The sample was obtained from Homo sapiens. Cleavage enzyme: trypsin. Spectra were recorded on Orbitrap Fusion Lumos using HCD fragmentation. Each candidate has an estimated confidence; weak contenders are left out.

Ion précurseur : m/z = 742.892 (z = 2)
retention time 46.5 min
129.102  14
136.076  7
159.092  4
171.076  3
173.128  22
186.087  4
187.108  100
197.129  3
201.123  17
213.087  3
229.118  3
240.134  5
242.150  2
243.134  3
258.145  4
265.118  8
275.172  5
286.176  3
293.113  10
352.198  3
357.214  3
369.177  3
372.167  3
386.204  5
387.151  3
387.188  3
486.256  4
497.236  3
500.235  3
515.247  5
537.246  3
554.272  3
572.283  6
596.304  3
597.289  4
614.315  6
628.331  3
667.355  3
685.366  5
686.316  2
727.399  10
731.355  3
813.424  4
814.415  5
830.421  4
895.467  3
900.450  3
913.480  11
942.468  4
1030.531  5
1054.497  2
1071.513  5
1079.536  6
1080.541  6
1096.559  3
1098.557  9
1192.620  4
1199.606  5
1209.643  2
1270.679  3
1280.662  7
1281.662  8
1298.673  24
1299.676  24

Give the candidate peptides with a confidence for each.
  SLGQWLQEEKVPA, almost certain

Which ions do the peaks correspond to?
mz,ion
187.11,y2
286.18,y3
201.12,b2
258.15,b3
386.20,b4
572.28,b5
685.37,b6
813.42,b7
942.47,b8
1071.51,b9
1199.61,b10
1298.67,b11
240.13,b3-H2O
369.18,b4-NH3
554.27,b5-H2O
667.36,b6-H2O
1280.66,b11-H2O
173.13,a2
1270.68,a11
186.09,internal GQ
197.13,internal VP
242.15,internal LQ
357.21,internal EKV
372.17,internal GQW
387.15,internal QEE
387.19,internal EEK
486.26,internal EEKV
500.24,internal LQEE
515.25,internal QEEK
159.09,imm(W)
1281.66,b11-H2O isotope
1299.68,b11 isotope

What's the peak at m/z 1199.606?
m/z 1199.606, ion b10, the first 10 residues (SLGQWLQEEK), charge 1+.

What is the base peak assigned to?
Peak at m/z 187.108, assigned y2: the last 2 residues (PA), charge 1+.

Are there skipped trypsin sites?
Yes, 1; the enzyme did not cut after K10.

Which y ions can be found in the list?
y2 and y3.